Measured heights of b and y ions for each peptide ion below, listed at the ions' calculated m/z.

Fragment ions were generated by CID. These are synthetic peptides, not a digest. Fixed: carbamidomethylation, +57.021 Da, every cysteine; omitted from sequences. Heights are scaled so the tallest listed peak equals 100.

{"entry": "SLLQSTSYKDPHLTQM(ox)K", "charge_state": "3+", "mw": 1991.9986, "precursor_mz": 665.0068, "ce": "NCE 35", "peakList": [[201.123,1,"b2"],[294.148,1,"y2"],[314.207,1,"b3"],[387.202,8,"y6 2+"],[422.207,1,"y3"],[435.729,100,"y7 2+"],[442.266,1,"b4"],[493.242,1,"y8 2+"],[504.772,1,"b9 2+"],[523.254,4,"y4"],[529.298,1,"b5"],[557.290,2,"y9 2+"],[562.285,1,"b10 2+"],[610.812,1,"b11 2+"],[630.346,1,"b6"],[636.339,10,"y5"],[638.821,2,"y10 2+"],[679.341,2,"b12 2+"],[682.337,3,"y11 2+"],[717.378,1,"b7"],[732.861,4,"y12 2+"],[735.883,2,"b13 2+"],[773.397,2,"y6"],[776.377,11,"y13 2+"],[786.407,1,"b14 2+"],[840.406,6,"y14 2+"],[850.436,1,"b15 2+"],[870.450,3,"y7"],[880.441,1,"b8"],[896.949,10,"y15 2+"],[953.491,1,"y16 2+"],[985.477,1,"y8"],[1008.536,1,"b9"],[1113.572,1,"y9"],[1123.563,55,"b10"],[1276.635,1,"y10"],[1551.747,1,"y13"]]}

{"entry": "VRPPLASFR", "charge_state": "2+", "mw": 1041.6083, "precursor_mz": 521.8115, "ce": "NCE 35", "peakList": [[175.119,3,"y1"],[225.645,1,"b4 2+"],[256.177,22,"b2"],[282.187,1,"b5 2+"],[297.174,4,"y5 2+"],[317.705,1,"b6 2+"],[322.187,1,"y2"],[345.700,3,"y6 2+"],[353.230,1,"b3"],[361.221,1,"b7 2+"],[394.227,23,"y7 2+"],[409.219,2,"y3"],[450.282,1,"b4"],[472.277,4,"y8 2+"],[480.257,2,"y4"],[563.366,2,"b5"],[593.341,1,"y5"],[634.404,4,"b6"],[690.393,4,"y6"],[721.436,4,"b7"],[787.446,100,"y7"],[868.504,7,"b8"],[943.547,1,"y8"]]}

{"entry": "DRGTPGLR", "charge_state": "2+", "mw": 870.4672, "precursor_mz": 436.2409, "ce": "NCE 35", "peakList": [[175.119,60,"y1"],[264.132,1,"b5 2+"],[272.135,5,"b2"],[272.166,5,"y5 2+"],[288.203,5,"y2"],[292.643,3,"b6 2+"],[300.677,6,"y6 2+"],[329.157,51,"b3"],[345.224,3,"y3"],[349.185,7,"b7 2+"],[378.727,32,"y7 2+"],[442.277,4,"y4"],[527.257,8,"b5"],[543.325,100,"y5"],[584.279,5,"b6"],[600.346,4,"y6"],[697.363,66,"b7"],[756.448,1,"y7"]]}

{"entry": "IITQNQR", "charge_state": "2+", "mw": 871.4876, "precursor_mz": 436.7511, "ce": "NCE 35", "peakList": [[175.119,7,"y1"],[227.175,3,"b2"],[273.143,3,"y4 2+"],[303.178,34,"y2"],[328.223,3,"b3"],[380.209,21,"y6 2+"],[417.220,8,"y3"],[456.282,1,"b4"],[545.279,3,"y4"],[570.325,100,"b5"],[646.327,8,"y5"],[698.383,1,"b6"],[759.411,11,"y6"]]}

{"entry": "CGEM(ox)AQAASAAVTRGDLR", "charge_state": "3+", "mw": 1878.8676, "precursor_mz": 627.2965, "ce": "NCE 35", "peakList": [[175.119,1,"y1"],[202.119,1,"y3 2+"],[218.059,4,"b2"],[288.203,77,"y2"],[347.102,12,"b3"],[359.204,4,"y6 2+"],[403.230,1,"y3"],[408.738,3,"y7 2+"],[444.257,5,"y8 2+"],[460.251,2,"y4"],[494.137,10,"b4"],[523.291,10,"y10 2+"],[558.810,22,"y11 2+"],[565.174,14,"b5"],[594.328,36,"y12 2+"],[616.353,13,"y5"],[658.357,35,"y13 2+"],[693.233,4,"b6"],[710.819,3,"b14 2+"],[717.400,6,"y6"],[739.330,1,"b15 2+"],[764.270,9,"b7"],[767.394,54,"y15 2+"],[796.843,100,"b16 2+"],[816.469,2,"y7"],[831.915,17,"y16 2+"],[835.307,5,"b8"],[853.385,5,"b17 2+"],[887.506,1,"y8"],[922.339,2,"b9"],[958.543,1,"y9"],[993.376,1,"b10"],[1064.414,1,"b11"],[1163.482,3,"b12"],[1264.530,1,"b13"]]}

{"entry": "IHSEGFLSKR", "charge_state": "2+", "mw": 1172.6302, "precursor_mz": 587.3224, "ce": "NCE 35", "peakList": [[175.119,3,"y1"],[251.150,41,"b2"],[303.214,2,"y2"],[336.161,1,"b6 2+"],[338.182,5,"b3"],[354.214,1,"y6 2+"],[390.246,5,"y3"],[436.219,1,"b8 2+"],[462.251,6,"y8 2+"],[467.225,5,"b4"],[500.267,1,"b9 2+"],[503.330,4,"y4"],[524.246,2,"b5"],[530.780,51,"y9 2+"],[650.398,2,"y5"],[671.315,4,"b6"],[707.420,17,"y6"],[784.399,3,"b7"],[836.462,16,"y7"],[871.431,2,"b8"],[923.495,100,"y8"],[999.526,7,"b9"],[1060.553,1,"y9"]]}

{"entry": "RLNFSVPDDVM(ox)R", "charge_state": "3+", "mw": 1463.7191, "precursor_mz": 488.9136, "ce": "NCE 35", "peakList": [[175.119,1,"y1"],[211.115,1,"y3 2+"],[266.156,1,"b4 2+"],[268.628,1,"y4 2+"],[270.192,1,"b2"],[309.672,2,"b5 2+"],[322.154,1,"y2"],[326.142,1,"y5 2+"],[359.206,6,"b6 2+"],[374.668,100,"y6 2+"],[384.235,1,"b3"],[407.732,1,"b7 2+"],[421.223,1,"y3"],[424.203,3,"y7 2+"],[465.246,1,"b8 2+"],[467.719,1,"y8 2+"],[531.304,1,"b4"],[536.250,1,"y4"],[541.253,1,"y9 2+"],[572.293,1,"b10 2+"],[598.274,1,"y10 2+"],[618.336,6,"b5"],[645.811,1,"b11 2+"],[651.277,1,"y5"],[654.816,1,"y11 2+"],[717.404,40,"b6"],[748.329,34,"y6"],[814.457,1,"b7"],[847.398,1,"y7"],[929.484,1,"b8"],[934.430,1,"y8"],[1044.511,1,"b9"]]}

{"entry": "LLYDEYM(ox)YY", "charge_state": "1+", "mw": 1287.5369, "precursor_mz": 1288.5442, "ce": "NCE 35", "peakList": [[390.239,2,"b3"],[492.180,6,"y3"],[505.266,3,"b4"],[634.308,8,"b5"],[655.243,17,"y4"],[784.286,5,"y5"],[797.372,28,"b6"],[899.313,12,"y6"],[944.407,61,"b7"],[1062.376,33,"y7"],[1107.470,100,"b8"],[1175.460,1,"y8"]]}

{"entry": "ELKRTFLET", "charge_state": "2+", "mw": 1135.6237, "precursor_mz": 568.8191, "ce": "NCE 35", "peakList": [[243.134,11,"b2"],[249.108,13,"y2"],[314.692,1,"b5 2+"],[362.192,6,"y3"],[371.229,1,"b3"],[388.227,4,"b6 2+"],[444.769,6,"b7 2+"],[447.756,21,"y7 2+"],[504.298,69,"y8 2+"],[509.261,100,"y4"],[509.290,100,"b8 2+"],[527.330,5,"b4"],[610.308,6,"y5"],[628.378,4,"b5"],[766.409,18,"y6"],[775.446,22,"b6"],[888.530,29,"b7"],[894.504,12,"y7"],[1017.573,5,"b8"]]}

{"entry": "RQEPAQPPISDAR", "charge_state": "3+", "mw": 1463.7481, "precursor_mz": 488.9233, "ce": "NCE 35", "peakList": [[143.087,1,"b2 2+"],[175.119,1,"y1"],[181.095,1,"y3 2+"],[207.608,1,"b3 2+"],[224.611,1,"y4 2+"],[246.156,3,"y2"],[256.135,2,"b4 2+"],[281.153,1,"y5 2+"],[285.167,1,"b2"],[291.653,6,"b5 2+"],[329.680,1,"y6 2+"],[355.683,28,"b6 2+"],[361.183,1,"y3"],[378.206,100,"y7 2+"],[404.209,4,"b7 2+"],[414.210,5,"b3"],[442.235,2,"y8 2+"],[448.215,2,"y4"],[509.277,1,"b9 2+"],[511.262,2,"b4"],[526.280,1,"y10 2+"],[552.793,1,"b10 2+"],[561.299,1,"y5"],[582.299,7,"b5"],[590.801,1,"y11 2+"],[610.307,1,"b11 2+"],[658.352,5,"y6"],[710.358,40,"b6"],[755.405,23,"y7"],[807.411,1,"b7"],[883.463,1,"y8"],[954.500,1,"y9"]]}

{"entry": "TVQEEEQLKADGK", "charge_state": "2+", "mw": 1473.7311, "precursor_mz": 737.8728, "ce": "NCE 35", "peakList": [[316.192,1,"y6 2+"],[319.161,19,"y3"],[329.182,12,"b3"],[380.222,1,"y7 2+"],[390.198,62,"y4"],[458.225,12,"b4"],[509.264,2,"y9 2+"],[518.293,38,"y5"],[543.277,1,"b9 2+"],[573.786,4,"y10 2+"],[578.796,2,"b10 2+"],[587.267,6,"b5"],[631.377,35,"y6"],[636.309,2,"b11 2+"],[637.815,95,"y11 2+"],[687.349,22,"y12 2+"],[716.310,22,"b6"],[759.436,25,"y7"],[844.368,11,"b7"],[888.479,47,"y8"],[957.452,37,"b8"],[1017.521,74,"y9"],[1085.547,5,"b9"],[1146.564,59,"y10"],[1156.584,23,"b10"],[1271.611,100,"b11"],[1274.622,33,"y11"],[1328.633,8,"b12"]]}

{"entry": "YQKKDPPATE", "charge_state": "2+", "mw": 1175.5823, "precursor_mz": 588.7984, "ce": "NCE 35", "peakList": [[249.108,3,"y2"],[292.129,10,"b2"],[320.145,1,"y3"],[379.190,1,"y7 2+"],[417.198,2,"y4"],[420.224,2,"b3"],[429.229,1,"b7 2+"],[443.237,2,"y8 2+"],[464.748,4,"b8 2+"],[507.267,2,"y9 2+"],[514.251,100,"y5"],[515.272,30,"b9 2+"],[548.319,3,"b4"],[629.278,3,"y6"],[663.346,64,"b5"],[757.373,7,"y7"],[760.399,1,"b6"],[857.452,1,"b7"],[885.468,17,"y8"],[928.489,5,"b8"],[1013.526,1,"y9"],[1029.536,1,"b9"]]}